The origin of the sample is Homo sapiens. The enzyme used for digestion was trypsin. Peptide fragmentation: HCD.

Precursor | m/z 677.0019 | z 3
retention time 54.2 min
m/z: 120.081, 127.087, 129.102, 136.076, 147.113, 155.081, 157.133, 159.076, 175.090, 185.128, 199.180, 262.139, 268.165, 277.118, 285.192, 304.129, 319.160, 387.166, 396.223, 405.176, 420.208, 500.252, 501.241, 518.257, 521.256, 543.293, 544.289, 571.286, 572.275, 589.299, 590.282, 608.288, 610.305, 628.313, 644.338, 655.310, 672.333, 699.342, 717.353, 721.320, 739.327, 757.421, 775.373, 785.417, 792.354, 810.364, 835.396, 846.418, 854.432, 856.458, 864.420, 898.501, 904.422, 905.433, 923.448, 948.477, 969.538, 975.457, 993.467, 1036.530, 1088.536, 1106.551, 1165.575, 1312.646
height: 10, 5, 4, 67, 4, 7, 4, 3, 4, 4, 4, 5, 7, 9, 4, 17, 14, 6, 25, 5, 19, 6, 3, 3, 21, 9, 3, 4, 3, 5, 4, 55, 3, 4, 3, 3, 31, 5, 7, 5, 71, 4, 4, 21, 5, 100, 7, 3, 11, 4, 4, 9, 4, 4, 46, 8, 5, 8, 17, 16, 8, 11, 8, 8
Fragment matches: 147.11 y1; 262.14 y2; 319.16 y3; 420.21 y4; 521.26 y5; 608.29 y6; 739.33 y7; 810.36 y8; 923.45 y9; 1036.53 y10; 1165.58 y11; 1312.65 y12; 854.43 y16++; 159.08 b2; 589.30 b6; 717.35 b7; 864.42 b8; 993.47 b9; 1106.55 b10; 129.10 y1-H2O; 590.28 y6-H2O; 721.32 y7-H2O; 792.35 y8-H2O; 905.43 y9-H2O; 304.13 b3-H2O; 571.29 b6-H2O; 699.34 b7-H2O; 846.42 b8-H2O; 975.46 b9-H2O; 1088.54 b10-H2O; 127.09 internal-PG-CO; 155.08 internal-PG; 157.13 internal-IA-CO; 185.13 internal-IA; 268.17 internal-PGL; 277.12 internal-FE; 387.17 internal-QFE-H2O; 396.22 internal-PGLQ; 405.18 internal-QFE; 518.26 internal-LQFE; 543.29 internal-PGLQF; 672.33 internal-PGLQFE; 120.08 imm F; 136.08 imm Y
Call: ASYPGLQFEIIAMSTTGDK
Certainty: 0.99
PTMs: none; Calculated mass: 2027.9874 Da; Bonds covered: 15 of 18; Protein's organism: Homo sapiens